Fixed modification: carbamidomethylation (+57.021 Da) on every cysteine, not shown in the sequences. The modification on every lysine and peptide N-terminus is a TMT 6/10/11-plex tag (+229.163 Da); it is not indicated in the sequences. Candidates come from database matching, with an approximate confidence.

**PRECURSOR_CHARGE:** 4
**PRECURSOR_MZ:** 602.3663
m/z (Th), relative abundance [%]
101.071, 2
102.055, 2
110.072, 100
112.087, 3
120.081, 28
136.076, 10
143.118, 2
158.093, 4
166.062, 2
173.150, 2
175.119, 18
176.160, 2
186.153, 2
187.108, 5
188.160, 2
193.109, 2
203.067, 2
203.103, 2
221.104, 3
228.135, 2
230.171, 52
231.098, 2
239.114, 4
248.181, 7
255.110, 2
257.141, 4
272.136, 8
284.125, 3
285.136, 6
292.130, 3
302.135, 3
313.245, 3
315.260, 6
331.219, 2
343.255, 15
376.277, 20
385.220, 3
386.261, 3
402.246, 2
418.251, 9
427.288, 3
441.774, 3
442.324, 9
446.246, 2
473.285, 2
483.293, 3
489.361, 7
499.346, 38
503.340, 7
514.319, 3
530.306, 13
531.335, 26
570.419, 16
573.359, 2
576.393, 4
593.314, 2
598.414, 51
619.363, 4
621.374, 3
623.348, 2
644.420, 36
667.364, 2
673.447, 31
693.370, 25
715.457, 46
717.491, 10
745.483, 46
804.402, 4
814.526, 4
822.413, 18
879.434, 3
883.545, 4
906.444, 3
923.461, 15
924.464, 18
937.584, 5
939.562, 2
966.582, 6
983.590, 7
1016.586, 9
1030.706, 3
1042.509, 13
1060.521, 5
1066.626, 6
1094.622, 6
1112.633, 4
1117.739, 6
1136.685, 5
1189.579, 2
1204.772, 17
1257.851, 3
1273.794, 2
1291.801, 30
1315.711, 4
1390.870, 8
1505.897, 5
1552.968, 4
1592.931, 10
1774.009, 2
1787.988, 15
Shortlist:
1. TSILAVSDVSSSKPSIK | secure
PTMs: only the fixed ones | Elemental formula: C98[13C]12H191N22[15N]3O33 | Theoretical neutral mass: 2405.4350 Da | Precursor mass error: +0.5 ppm | Share of listed intensity explained: 35% | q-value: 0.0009 | Protein: Zinc finger protein 638 (ZNF638, Q14966) | Taxon: Homo sapiens | Observed mass: 2405.436 Da | Order taken from the database: none
Fragment assignments: {"y1": 376.277, "y2": 489.361, "y3": 576.393, "y4": 673.447, "y5": 1030.706, "y6": 1117.739, "y7": 1204.772, "y8": 1291.801, "y9": 1390.870, "y10": 1505.897, "y11": 1592.931, "b1": 331.219, "b2": 418.251, "b3": 531.335, "b4": 644.420, "b5": 715.457, "b6": 814.526, "b8": 1016.586, "y8-H2O": 1273.794, "b7-H2O": 883.545, "a3": 503.340, "internal VSD-H2O": 284.125, "internal VSD": 302.135, "internal SSSK": 619.363, "tag ion": 230.171}

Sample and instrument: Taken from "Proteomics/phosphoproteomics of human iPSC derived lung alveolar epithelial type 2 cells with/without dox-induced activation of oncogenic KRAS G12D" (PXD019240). Taxonomy: Homo sapiens. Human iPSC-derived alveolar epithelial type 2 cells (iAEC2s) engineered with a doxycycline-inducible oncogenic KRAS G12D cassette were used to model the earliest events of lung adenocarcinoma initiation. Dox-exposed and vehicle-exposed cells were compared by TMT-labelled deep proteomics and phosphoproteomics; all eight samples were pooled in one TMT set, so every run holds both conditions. Proteolytic enzyme: trypsin. Acquisition instrument: Q Exactive HF-X. Peaks come from MaxQuant's processed lists, in which most multiply charged fragments are given as 1+.